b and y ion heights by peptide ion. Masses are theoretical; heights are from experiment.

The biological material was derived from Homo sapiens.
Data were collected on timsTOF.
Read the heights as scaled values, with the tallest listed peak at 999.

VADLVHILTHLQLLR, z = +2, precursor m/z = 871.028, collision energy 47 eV
(286.14, 414) "b3+"
(399.22, 703) "b4+"
(401.29, 285) "y3+"
(498.29, 457) "b5+"
(529.35, 505) "y4+"
(635.35, 999) "b6+"
(642.43, 285) "y5+"
(748.44, 392) "b7+"
(779.49, 381) "y6+"
(861.52, 54) "b8+"
(880.54, 301) "y7+"
(993.62, 585) "y8+"
(1106.70, 140) "y9+"
(1243.76, 247) "y10+"
(1453.85, 328) "b13+"

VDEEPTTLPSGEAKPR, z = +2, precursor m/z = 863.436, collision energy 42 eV
(215.10, 866) "b2+"
(344.15, 999) "b3+"
(400.27, 778) "y3+"
(473.19, 778) "b4+"
(744.40, 592) "y7+"
(772.34, 239) "b7+"
(841.45, 681) "y8+"
(885.42, 619) "b8+"
(954.54, 203) "y9+"
(1156.63, 433) "y11+"
(1253.68, 451) "y12+"

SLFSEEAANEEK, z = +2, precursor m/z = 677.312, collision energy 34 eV
(348.19, 890) "b3+"
(405.20, 590) "y3+"
(435.22, 400) "b4+"
(519.24, 581) "y4+"
(590.28, 481) "y5+"
(661.32, 917) "y6+"
(693.31, 454) "b6+"
(764.35, 999) "b7+"
(790.36, 790) "y7+"
(919.40, 599) "y8+"
(1006.43, 972) "y9+"
(1153.50, 654) "y10+"

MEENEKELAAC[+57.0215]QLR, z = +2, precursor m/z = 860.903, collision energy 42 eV
(576.29, 659) "y4+"
(633.22, 999) "b5+"
(647.33, 931) "y5+"
(718.37, 284) "y6+"
(761.31, 885) "b6+"
(831.45, 465) "y7+"
(890.36, 477) "b7+"
(960.49, 670) "y8+"
(1074.48, 454) "b9+"
(1088.59, 647) "y9+"

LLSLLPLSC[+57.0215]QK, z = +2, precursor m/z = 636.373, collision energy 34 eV
(314.21, 473) "b3+"
(427.29, 290) "b4+"
(435.20, 189) "y3+"
(522.23, 150) "y4+"
(540.38, 309) "b5+"
(635.32, 145) "y5+"
(732.37, 999) "y6+"
(845.45, 173) "y7+"
(958.54, 259) "y8+"
(997.58, 25) "b9+"
(1045.57, 142) "y9+"

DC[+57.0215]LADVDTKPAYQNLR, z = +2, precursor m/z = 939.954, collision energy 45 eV
(276.06, 885) "b2+"
(288.20, 999) "y2+"
(389.15, 619) "b3+"
(460.19, 771) "b4+"
(530.30, 571) "y4+"
(575.21, 866) "b5+"
(674.28, 723) "b6+"
(693.37, 276) "y5+"
(789.31, 685) "b7+"
(861.46, 752) "y7+"
(890.36, 599) "b8+"
(989.55, 476) "y8+"
(1090.60, 447) "y9+"
(1186.54, 295) "b11+"
(1205.63, 105) "y10+"
(1304.70, 361) "y11+"
(1419.72, 371) "y12+"
(1490.76, 114) "y13+"

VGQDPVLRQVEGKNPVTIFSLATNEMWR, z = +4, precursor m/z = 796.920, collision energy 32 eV
(285.16, 889) "b3+"
(361.20, 406) "y2+"
(418.69, 847) "y6++"
(546.81, 686) "b10++"
(596.30, 576) "b6+"
(611.33, 491) "b11++"
(621.28, 847) "y4+"
(735.32, 559) "y5+"
(836.37, 796) "y6+"
(858.97, 195) "b16++"
(907.41, 660) "y7+"
(909.50, 390) "b17++"
(966.04, 889) "b18++"
(1020.49, 643) "y8+"
(1039.57, 999) "b19++"
(1083.09, 703) "b20++"
(1107.53, 940) "y9+"
(1221.66, 457) "b11+"

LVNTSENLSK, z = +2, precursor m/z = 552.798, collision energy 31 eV
(234.14, 569) "y2+"
(327.20, 401) "b3+"
(347.23, 583) "y3+"
(461.27, 999) "y4+"
(590.31, 452) "y5+"
(677.35, 248) "y6+"
(758.37, 314) "b7+"
(778.39, 613) "y7+"
(892.44, 795) "y8+"
(991.51, 547) "y9+"

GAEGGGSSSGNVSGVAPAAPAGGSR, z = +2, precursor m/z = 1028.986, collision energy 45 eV
(544.28, 143) "y6+"
(615.32, 198) "y7+"
(783.41, 365) "y9+"
(854.45, 999) "y10+"
(960.40, 262) "b12+"
(1010.54, 436) "y12+"

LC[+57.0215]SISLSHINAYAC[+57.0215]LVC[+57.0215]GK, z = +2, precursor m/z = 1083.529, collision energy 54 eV
(361.15, 367) "b3+"
(364.16, 843) "y3+"
(463.23, 999) "y4+"
(576.32, 500) "y5+"
(736.35, 749) "y6+"
(807.39, 304) "y7+"
(898.45, 258) "b8+"
(970.45, 601) "y8+"
(1041.49, 86) "y9+"
(1155.53, 492) "y10+"
(1405.67, 164) "y12+"

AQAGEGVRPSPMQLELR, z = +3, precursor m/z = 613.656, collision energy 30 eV
(271.14, 461) "b3+"
(288.20, 192) "y2+"
(417.25, 170) "y3+"
(443.74, 217) "y7++"
(457.20, 225) "b5+"
(477.24, 284) "b10++"
(530.33, 306) "y4+"
(535.79, 332) "y9++"
(613.29, 155) "b7+"
(613.84, 147) "y10++"
(658.39, 210) "y5+"
(663.37, 155) "y11++"
(691.88, 310) "y12++"
(756.40, 487) "y13++"
(769.40, 291) "b8+"
(784.91, 992) "y14++"
(820.43, 999) "y15++"
(884.46, 291) "y16++"
(886.48, 85) "y7+"
(1070.57, 96) "y9+"

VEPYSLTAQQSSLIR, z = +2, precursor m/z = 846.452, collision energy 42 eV
(288.20, 465) "y2+"
(326.17, 295) "b3+"
(401.29, 170) "y3+"
(488.32, 545) "y4+"
(575.35, 301) "y5+"
(576.27, 601) "b5+"
(689.35, 238) "b6+"
(703.41, 216) "y6+"
(790.40, 136) "b7+"
(831.47, 403) "y7+"
(902.51, 193) "y8+"
(1003.55, 607) "y9+"
(1116.64, 999) "y10+"
(1203.67, 85) "y11+"
(1404.70, 346) "b13+"
(1463.79, 182) "y13+"

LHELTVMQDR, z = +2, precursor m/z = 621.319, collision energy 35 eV
(251.15, 284) "b2+"
(380.19, 959) "b3+"
(418.20, 278) "y3+"
(493.28, 380) "b4+"
(549.24, 74) "y4+"
(648.31, 545) "y5+"
(693.39, 148) "b6+"
(749.36, 68) "y6+"
(862.45, 460) "y7+"
(991.49, 999) "y8+"